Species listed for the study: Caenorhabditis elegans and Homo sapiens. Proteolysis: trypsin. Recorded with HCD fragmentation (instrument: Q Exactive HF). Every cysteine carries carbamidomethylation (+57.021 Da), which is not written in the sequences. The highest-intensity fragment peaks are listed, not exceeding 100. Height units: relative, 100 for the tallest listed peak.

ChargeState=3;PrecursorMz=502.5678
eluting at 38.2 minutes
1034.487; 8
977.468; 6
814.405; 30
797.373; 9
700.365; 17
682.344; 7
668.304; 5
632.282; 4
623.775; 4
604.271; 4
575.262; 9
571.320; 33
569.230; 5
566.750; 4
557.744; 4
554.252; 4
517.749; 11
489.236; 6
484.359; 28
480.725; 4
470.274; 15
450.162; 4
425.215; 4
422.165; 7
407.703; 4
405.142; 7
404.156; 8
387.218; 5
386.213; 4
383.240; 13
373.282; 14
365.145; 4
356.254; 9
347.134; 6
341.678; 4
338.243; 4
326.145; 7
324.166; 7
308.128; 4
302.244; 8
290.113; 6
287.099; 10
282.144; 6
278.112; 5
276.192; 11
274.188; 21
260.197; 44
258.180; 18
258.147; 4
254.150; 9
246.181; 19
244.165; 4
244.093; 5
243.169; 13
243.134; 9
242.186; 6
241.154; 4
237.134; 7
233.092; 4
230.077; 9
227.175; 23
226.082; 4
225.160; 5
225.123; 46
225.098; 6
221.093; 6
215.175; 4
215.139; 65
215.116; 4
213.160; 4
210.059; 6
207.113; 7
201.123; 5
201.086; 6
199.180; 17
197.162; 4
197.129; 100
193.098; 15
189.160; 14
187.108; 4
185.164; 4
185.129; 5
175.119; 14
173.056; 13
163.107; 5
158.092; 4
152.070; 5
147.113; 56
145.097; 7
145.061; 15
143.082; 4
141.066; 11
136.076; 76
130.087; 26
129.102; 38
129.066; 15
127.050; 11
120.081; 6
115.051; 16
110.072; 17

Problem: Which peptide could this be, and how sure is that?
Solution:
1) ELGGN[+0.9840]GYNETSHVK | 99%

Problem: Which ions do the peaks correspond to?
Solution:
- imm(H), 110.07
- int GG, 115.05
- y1-H2O, 129.10
- y1-NH3, 130.09
- imm(Y), 136.08
- int GN[+0.9840]-CO, 145.06
- y1, 147.11
- int GN[+0.9840], 173.06
- int GY-CO, 193.10
- a2, 215.14
- int GY, 221.09
- int SH, 225.10
- b2-H2O, 225.12
- int NE-H2O, 226.08
- int GGN[+0.9840], 230.08
- int HV, 237.13
- b2, 243.13
- int NE, 244.09
- y2, 246.18
- int YN, 278.11
- b3-H2O, 282.14
- int GGN[+0.9840]G, 287.10
- int SHV, 324.17
- int TSH, 326.15
- y6-H2O++, 341.68
- y3, 383.24
- y7++, 407.70
- int TSHV, 425.22
- int N[+0.9840]GYN, 450.16
- y4, 470.27
- y8-NH3++, 480.73
- y8++, 489.24
- y9++, 517.75
- y10-NH3++, 566.75
- y5, 571.32
- y10++, 575.26
- y12-NH3++, 623.78
- y12++, 632.28
- y6, 700.37
- y7-NH3, 797.37
- y7, 814.41
- y8, 977.47
- y9, 1034.49